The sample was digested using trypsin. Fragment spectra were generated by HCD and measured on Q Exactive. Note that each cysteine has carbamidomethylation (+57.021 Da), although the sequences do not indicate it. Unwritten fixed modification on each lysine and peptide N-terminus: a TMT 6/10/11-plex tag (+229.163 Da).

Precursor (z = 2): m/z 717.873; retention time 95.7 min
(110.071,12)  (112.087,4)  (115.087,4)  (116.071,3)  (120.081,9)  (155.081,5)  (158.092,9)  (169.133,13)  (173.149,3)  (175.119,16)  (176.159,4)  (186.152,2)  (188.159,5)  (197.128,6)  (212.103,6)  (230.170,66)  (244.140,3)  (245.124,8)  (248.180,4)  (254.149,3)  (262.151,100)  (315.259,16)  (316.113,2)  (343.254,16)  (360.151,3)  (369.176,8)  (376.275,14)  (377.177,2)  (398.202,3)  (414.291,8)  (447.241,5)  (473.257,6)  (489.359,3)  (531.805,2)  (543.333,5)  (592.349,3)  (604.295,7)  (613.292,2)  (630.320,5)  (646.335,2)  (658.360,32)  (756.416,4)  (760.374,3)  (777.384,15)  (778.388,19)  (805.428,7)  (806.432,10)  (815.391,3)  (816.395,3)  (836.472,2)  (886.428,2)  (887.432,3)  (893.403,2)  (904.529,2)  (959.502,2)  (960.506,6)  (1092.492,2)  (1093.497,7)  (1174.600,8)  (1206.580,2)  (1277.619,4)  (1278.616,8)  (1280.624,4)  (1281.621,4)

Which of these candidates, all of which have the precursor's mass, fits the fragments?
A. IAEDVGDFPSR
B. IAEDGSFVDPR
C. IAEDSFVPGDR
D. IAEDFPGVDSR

D, i.e. IAEDFPGVDSR. The number of matched b and y ions is 8 for A, 7 for B, 7 for C and 12 for D.

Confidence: 0.99
Ion assignments: y_2 at 262.151, whole tag at 230.170, b_4 at 658.360, y_1 at 175.119, a_1 at 315.259, b_1 at 343.254, y_7 at 777.384, imm. F at 120.081, y_1-NH3 at 158.092, internal PGVD at 369.176, y_2-NH3 at 245.124, b_2 at 414.291, b_5 at 805.428, b_3 at 543.333, internal PG at 155.081, y_6 at 630.320, imm. R-NH3 at 112.087, y_2-H2O at 244.140, y_3-NH3 at 360.151, internal PGV at 254.149, y_3 at 377.177, b_7 at 959.502, y_6-NH3 at 613.292, internal AED at 316.113, y_10 at 1092.492